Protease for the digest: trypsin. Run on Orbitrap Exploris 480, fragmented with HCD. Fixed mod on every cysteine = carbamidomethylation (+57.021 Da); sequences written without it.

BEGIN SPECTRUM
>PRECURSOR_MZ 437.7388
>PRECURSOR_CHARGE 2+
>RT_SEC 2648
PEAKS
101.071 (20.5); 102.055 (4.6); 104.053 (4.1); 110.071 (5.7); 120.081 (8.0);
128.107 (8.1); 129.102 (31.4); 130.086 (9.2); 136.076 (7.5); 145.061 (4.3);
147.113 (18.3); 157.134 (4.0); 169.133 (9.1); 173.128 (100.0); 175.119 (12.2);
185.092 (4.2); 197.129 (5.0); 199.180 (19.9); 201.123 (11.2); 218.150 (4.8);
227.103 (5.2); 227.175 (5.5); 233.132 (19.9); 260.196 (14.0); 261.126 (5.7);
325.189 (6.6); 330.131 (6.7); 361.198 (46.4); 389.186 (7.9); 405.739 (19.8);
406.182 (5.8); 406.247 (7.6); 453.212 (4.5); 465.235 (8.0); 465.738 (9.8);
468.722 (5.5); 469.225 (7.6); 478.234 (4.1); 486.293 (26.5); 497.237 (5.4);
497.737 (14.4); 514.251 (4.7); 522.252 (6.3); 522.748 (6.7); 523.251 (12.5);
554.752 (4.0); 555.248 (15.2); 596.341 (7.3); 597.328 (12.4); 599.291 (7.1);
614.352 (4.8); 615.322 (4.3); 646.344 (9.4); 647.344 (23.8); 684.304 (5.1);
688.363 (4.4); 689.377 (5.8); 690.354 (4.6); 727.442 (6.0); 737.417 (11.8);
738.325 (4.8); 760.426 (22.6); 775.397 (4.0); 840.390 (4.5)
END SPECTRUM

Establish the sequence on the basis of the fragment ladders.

The precursor at m/z 437.7388, charge 2+, has a neutral mass of 873.463 Da.

y series, C-terminal end first, starting from the mass of water plus a proton (19.018):
y1 147.113: +128.095 = K
y2 260.196: +113.083 = L/I
y4 486.293: +226.097 = a gap that fits E + P (order open)
y5 614.352: +128.059 = Q
y6 727.442: +113.090 = L/I
Gap from the last y ion to MH+: 147.03 = M(+15.99)

b series from the N-terminal end, starting value H+ (1.007):
b2 261.126: +260.119 = a gap that fits L/I + M(+15.99), or P + Y (order open)
b3 389.186: +128.060 = Q

Reading, N- to C-terminus: M(ox)LQ{226.097}LK (unresolved stretches are given as masses). L is written for L/I.

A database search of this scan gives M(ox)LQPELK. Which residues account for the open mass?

226.097: PE, 226.095 by calculation
Its calculated mass is 873.463 Da, and the precursor gives 873.463.

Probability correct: 0.99
Peak labels: 147.113 = y1 | 260.196 = y2 | 486.293 = y4 | 614.352 = y5 | 727.442 = y6 | 261.126 = b2 | 389.186 = b3 | 129.102 = y1-18 | 130.086 = y1-17 | 596.341 = y5-18 | 597.328 = y5-17 | 197.129 = b2-64 | 325.189 = b3-64 | 233.132 = a2 | 405.739 = prec-64^2 | 101.071 = immonium Q | 102.055 = immonium E | 104.053 = immonium M